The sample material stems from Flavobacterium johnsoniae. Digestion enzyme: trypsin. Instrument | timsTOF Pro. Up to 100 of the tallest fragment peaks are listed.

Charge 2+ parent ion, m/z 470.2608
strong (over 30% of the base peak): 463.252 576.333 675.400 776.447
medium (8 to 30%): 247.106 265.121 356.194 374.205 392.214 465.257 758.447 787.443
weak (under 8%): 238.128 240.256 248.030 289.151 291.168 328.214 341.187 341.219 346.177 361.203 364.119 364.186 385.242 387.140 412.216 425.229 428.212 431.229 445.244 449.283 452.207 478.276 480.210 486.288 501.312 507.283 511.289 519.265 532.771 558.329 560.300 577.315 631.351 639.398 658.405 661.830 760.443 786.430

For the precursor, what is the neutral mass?
Take the m/z, subtract 1.00728, multiply what remains by 2, and you get 938.507 Da.

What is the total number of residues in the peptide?
9 residues long.

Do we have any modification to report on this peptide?
Negative.

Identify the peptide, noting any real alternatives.
YTVIATGSK - almost certain, 99%

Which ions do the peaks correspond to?
b2-H2O 247.106, b2 265.121, y3 291.168, b3-H2O 346.177, b3 364.186, y4-H2O 374.205, internal-TVIA 385.242, y4 392.214, y5-H2O 445.244, y5 463.252, y6-H2O 558.329, y6 576.333, b6-H2O 631.351, y7 675.400, y8-H2O 758.447, y8 776.447

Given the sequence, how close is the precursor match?
The calculated m/z comes out at 470.2609, for an error of -0.3 ppm.